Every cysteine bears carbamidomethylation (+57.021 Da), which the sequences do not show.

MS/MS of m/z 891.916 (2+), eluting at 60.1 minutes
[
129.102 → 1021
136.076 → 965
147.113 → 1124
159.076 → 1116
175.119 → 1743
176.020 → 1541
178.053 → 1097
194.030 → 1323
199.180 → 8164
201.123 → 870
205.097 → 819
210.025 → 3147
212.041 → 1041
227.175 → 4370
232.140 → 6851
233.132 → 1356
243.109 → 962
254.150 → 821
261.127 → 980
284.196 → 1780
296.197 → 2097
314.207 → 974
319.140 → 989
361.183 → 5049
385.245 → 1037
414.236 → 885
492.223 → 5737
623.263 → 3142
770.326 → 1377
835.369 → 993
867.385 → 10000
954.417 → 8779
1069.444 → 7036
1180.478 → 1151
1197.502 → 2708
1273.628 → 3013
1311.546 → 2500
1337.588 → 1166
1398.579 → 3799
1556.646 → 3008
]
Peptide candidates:
* ILGTSNQDSPFMMEGR (prob. 99%)
Chemical formula: C74H119N21O26S2
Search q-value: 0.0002
Species: Porites lobata
Neutral mass: 1781.817 Da
Order taken from the database: none
Annotated peaks: {"y1": 175.12, "y2": 232.14, "y3": 361.18, "y4": 492.22, "y5": 623.26, "y6": 770.33, "y7": 867.39, "y8": 954.42, "y9": 1069.44, "y10": 1197.50, "y11": 1311.55, "y12": 1398.58, "y14": 1556.65, "y15++": 835.37, "b2": 227.18, "b3": 284.20, "b4": 385.25, "y10-NH3": 1180.48, "a2": 199.18, "GT internal": 159.08, "NQ internal": 243.11}

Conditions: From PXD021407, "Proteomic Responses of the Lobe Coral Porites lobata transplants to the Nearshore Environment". Organism of origin: Porites lobata. Sample details: material: coral fragment; extract: host S9 post-mitochondrial protein fraction, tryptic digest. Protein cleavage by trypsin. Mass spectrometer: Q Exactive. Fragmentation method: HCD.